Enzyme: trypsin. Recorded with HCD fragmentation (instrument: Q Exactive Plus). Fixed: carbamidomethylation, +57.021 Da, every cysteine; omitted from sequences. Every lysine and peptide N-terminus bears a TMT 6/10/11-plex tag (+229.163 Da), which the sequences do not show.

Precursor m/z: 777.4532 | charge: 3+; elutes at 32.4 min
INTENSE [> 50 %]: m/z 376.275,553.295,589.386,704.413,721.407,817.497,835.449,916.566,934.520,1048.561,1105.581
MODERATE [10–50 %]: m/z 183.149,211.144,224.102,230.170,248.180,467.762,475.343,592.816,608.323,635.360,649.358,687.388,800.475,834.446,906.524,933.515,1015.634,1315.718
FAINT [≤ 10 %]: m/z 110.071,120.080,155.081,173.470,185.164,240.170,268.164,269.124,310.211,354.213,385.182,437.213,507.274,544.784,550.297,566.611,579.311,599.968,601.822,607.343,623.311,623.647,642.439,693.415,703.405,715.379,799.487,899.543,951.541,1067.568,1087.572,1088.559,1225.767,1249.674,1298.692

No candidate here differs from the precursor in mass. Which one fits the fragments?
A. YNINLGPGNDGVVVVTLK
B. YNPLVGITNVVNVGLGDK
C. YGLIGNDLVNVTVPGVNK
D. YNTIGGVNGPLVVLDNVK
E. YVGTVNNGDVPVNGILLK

D

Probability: 99%
Identified fragments:
376.275: y1
475.343: y2
589.386: y3
704.413: y4
817.497: y5
916.566: y6
1015.634: y7
1225.767: y9
507.274: b2
608.323: b3
721.407: b4
835.449: b6
934.520: b7
1048.561: b8
1105.581: b9
1315.718: b11
687.388: y4-NH3
799.487: y5-H2O
800.475: y5-NH3
899.543: y6-NH3
1087.572: b9-H2O
1088.559: b9-NH3
1298.692: b11-NH3
693.415: a4
906.524: a7
155.081: int. GP
183.149: int. PL-CO
211.144: int. PL
268.164: int. GPL
269.124: int. NGP
310.211: int. PLV
230.170: intact tag